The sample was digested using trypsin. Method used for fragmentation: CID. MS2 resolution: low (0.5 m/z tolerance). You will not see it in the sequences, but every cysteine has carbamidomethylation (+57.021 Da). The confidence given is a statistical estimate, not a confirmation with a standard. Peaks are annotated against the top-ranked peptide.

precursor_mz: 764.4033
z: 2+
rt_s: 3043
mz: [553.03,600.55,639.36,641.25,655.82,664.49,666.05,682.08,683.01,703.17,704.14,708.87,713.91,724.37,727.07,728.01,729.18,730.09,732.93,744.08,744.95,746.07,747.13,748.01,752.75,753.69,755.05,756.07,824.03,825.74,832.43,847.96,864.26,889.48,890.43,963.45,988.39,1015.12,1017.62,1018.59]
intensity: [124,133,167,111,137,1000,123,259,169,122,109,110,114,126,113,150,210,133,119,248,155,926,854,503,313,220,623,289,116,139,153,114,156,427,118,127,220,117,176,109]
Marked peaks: [(639.36, "b6"), (664.49, "y12++"), (755.05, "parent-H2O++"), (832.43, "y7"), (889.48, "y8"), (890.43, "y8 iso1"), (988.39, "y9")]
Possible identities:
  ISPEIVGESVEVNR [0.90]
Molecular formula: C65H110N18O24
Calculated monoisotopic mass: 1526.7940 Da
Explained intensity: 28%
Bonds covered: 4 of 13
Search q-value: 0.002
Measured neutral mass: 1526.792 Da
Order not shown by the fragments: I1-S2, P3-I5, E8-R14